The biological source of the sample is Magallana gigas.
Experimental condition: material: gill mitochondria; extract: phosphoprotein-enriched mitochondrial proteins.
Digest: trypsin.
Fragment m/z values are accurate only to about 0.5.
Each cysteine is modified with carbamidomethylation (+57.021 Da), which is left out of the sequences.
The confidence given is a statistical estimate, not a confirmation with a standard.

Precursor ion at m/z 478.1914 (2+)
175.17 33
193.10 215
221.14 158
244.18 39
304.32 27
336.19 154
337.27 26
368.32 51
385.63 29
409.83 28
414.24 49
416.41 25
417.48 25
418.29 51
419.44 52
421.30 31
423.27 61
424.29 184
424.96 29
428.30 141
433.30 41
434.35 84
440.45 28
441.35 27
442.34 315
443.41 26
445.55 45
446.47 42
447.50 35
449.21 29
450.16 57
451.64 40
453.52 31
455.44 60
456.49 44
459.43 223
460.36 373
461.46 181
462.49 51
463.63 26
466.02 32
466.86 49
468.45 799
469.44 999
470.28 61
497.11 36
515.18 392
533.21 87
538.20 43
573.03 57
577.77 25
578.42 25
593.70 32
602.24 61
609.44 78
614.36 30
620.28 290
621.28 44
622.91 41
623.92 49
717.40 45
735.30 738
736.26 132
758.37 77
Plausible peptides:
- GYDSDNER, firm
Calculated monoisotopic mass: 954.3679 Da; Intensity explained: 42%; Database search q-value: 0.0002; Precursor neutral mass: 954.368 Da
Labelled peaks:
ion	m/z
y1	175.17
a2	193.10
b2	221.14
y2	304.32
b3	336.19
y3	418.29
b4	423.27
precursor-18^2	469.44
y4	533.21
b5	538.20
y5-18	602.24
y5	620.28
y5 isotope	621.28
y6-18	717.40
y6	735.30
y6 isotope	736.26